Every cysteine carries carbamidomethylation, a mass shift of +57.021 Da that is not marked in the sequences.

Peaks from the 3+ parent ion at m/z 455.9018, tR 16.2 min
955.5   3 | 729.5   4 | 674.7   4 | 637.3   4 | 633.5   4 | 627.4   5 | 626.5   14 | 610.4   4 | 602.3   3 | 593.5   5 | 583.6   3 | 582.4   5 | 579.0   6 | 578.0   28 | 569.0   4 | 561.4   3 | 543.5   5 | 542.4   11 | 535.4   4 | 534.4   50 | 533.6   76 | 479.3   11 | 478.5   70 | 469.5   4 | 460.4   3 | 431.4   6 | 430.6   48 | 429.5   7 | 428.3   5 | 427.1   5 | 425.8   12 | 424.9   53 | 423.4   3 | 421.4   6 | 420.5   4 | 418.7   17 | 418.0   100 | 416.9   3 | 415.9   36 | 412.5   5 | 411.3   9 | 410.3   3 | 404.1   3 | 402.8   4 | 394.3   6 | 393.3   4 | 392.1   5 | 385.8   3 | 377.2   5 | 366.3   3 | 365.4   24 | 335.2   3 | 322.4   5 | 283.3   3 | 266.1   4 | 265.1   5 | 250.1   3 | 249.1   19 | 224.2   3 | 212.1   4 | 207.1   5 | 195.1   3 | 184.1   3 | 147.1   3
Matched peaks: 147.1 y1 | 582.4 y5 | 729.5 y6 | 365.4 y6++ | 955.5 y8 | 478.5 y8++ | 542.4 y9++ | 578.0 y10++ | 626.5 y11++ | 418.0 y11+++ | 212.1 b2 | 283.3 b3 | 411.3 b4 | 637.3 b6 | 610.4 b11++ | 195.1 b2-NH3 | 265.1 b3-H2O | 184.1 a2
First choice: NPAQPEFHQAVK [99%]
PTMs: none
Formula: C61H92N18O18
Precursor mass error: -0.1 ppm
Matched intensity: 38%
Backbone bonds with an ion: 7 of 11
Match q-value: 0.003
Observed mass: 1364.684 Da
Order not fixed by the main ion series: P5-E6, H8-V11

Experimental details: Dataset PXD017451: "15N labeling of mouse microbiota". Experimental condition: organism: Mus musculus gut microbiota; material: stool; treatment: 15N-labelled diet; mixture: labelled sample plus unlabelled day 0 reference. Proteolysis was carried out with trypsin. Acquisition: CID on LTQ Orbitrap Elite. Fragments were measured at unit resolution, so match them within 0.5 m/z.